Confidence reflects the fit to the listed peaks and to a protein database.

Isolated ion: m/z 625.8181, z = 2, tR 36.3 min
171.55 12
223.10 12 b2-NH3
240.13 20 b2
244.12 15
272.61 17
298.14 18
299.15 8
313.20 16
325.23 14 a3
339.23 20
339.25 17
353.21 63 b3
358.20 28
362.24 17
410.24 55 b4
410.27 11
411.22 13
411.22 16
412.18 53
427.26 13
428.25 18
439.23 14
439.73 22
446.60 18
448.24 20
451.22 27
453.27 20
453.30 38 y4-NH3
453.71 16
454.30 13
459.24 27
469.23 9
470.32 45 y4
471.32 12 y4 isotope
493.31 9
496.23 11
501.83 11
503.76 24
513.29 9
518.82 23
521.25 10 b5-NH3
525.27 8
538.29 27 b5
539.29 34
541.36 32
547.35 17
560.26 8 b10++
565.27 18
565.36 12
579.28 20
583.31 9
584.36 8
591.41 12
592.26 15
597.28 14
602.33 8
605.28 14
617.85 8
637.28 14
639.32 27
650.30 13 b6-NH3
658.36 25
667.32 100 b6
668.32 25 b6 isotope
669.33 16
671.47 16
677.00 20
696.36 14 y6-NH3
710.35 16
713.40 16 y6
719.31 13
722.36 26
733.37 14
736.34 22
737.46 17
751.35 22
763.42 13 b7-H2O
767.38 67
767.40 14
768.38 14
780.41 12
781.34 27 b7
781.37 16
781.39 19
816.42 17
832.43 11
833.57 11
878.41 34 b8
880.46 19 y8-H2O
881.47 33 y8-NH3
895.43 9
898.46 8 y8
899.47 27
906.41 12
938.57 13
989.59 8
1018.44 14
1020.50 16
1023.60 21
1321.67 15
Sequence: (pyro)-QQLGQENPQLL
Probability: 99%
Other possibilities: nothing close
Modified residues: cyclisation to pyroglutamate on the N-terminus | Chemical formula: C54H87N15O19 | Error: -6.9 ppm | Matched intensity: 31% | Backbone bonds with an ion: 8 of 10 | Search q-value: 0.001 | Source protein: UV excision repair protein RAD23 homolog A (RAD23A, P54725)

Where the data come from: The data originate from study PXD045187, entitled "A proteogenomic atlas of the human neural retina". This one is from Homo sapiens. For digestion, chymotrypsin was used. Spectrometer: timsTOF Pro 2. The fragment scans are low resolution (about ±0.5 m/z).